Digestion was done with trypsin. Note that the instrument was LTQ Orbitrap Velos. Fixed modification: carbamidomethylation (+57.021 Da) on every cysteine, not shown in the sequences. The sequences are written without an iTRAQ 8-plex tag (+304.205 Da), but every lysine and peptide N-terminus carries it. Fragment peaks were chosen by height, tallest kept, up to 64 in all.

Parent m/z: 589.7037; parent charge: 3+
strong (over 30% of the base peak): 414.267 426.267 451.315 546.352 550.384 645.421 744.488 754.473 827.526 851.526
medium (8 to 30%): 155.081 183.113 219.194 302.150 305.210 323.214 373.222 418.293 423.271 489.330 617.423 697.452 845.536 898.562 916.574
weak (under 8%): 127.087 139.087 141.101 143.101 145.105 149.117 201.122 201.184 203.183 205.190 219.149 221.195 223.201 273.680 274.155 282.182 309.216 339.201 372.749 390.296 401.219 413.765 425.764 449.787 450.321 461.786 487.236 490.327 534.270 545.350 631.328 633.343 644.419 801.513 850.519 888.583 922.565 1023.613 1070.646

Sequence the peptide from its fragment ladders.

The precursor, m/z 589.7037 with charge state 3+, has neutral mass 1766.089 Da.

y series | from C-terminus | start H2O + H+ (19.018):
y1 451.315: +432.297 = K(+304.21)
y2 550.384: +99.069 = V
y3 697.452: +147.068 = F
y4 754.473: +57.021 = G
y5 851.526: +97.053 = P
y6 922.565: +71.039 = A
y7 1023.613: +101.048 = T
Last y ion to whole peptide (MH+): 743.48 = residues not identified by this step

b ladder from the N-terminus, baseline proton = 1.007:
b1 418.293: +417.286 = L/I with the terminal +304.21
b2 489.330: +71.037 = A
b3 546.352: +57.022 = G
b4 645.421: +99.069 = V
b5 744.488: +99.067 = V
b6 845.536: +101.048 = T
b7 916.574: +71.038 = A
b9 1070.646: +154.072 = a gap (could be G + P, in either order)
Mass difference, last b ion to MH+ minus H2O: 678.44 = residues not identified by this step

The peptide in the match is IAGVVTAPGFVK, at 1766.092 Da by calculation. Telling L from I takes more than these masses.

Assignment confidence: 0.99
Fragment matches:
ion	m/z
internal-PG-CO	127.087
internal-PG	155.081
internal-VT-H2O	183.113
internal-VT	201.122
internal-PGF	302.150
whole tag	305.210
a1	390.296
internal-PGFV	401.219
b1	418.293
y5++	426.267
y1	451.315
y6++	461.786
b2	489.330
b3	546.352
y2	550.384
a4	617.423
b4	645.421
y3	697.452
b5	744.488
y4	754.473
b6-H2O	827.526
b6	845.536
y5	851.526
a7	888.583
b7-H2O	898.562
b7	916.574
y6	922.565
y7	1023.613
b9	1070.646